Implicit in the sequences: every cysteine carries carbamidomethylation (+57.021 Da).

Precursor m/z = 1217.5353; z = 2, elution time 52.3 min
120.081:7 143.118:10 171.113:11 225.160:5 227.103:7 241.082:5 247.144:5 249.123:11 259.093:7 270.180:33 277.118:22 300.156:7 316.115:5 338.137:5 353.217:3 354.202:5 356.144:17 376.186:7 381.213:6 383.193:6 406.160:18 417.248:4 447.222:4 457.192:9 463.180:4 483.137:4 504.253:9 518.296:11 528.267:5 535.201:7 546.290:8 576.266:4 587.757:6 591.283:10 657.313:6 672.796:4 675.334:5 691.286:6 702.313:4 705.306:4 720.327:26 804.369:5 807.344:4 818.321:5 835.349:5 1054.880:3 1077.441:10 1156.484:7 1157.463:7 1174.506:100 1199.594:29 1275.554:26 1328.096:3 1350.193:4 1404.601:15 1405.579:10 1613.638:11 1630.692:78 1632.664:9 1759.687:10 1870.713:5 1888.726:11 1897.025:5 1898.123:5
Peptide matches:
  GLVFEEEPEETPGGQDESSNQR (confidence 99%)
Chemical formula: C100H152N28O43
Protein match: Rho GTPase-activating protein 45 (ARHGAP45, Q92619)
Taxon: Homo sapiens
Measured neutral mass: 2433.056 Da
Annotation: y4 = 504.253, y5 = 591.283, y6 = 720.327, y7 = 835.349, y11 = 1174.506, y11^2 = 587.757, y12 = 1275.554, y13 = 1404.601, y15 = 1630.692, b2 = 171.113, b3 = 270.180, b4 = 417.248, b5 = 546.290, b6 = 675.334, b7 = 804.369, y6-18 = 702.313, y7-17 = 818.321, y11-18 = 1156.484, y15-17^2 = 807.344, a2 = 143.118, a5 = 518.296, internal-EP = 227.103, internal-EE-18 = 241.082, internal-VF = 247.144, internal-FE-28 = 249.123, internal-EE = 259.093, internal-FE = 277.118, internal-EEP-18 = 338.137, internal-EEP = 356.144, internal-VFE = 376.186, internal-FEE = 406.160, internal-PEET = 457.192, internal-FEEE = 535.201, immonium F = 120.081

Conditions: Material from Homo sapiens was analysed. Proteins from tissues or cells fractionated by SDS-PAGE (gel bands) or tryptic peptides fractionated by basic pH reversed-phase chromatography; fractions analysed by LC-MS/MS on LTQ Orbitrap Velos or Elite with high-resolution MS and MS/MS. Fragmentation used: HCD.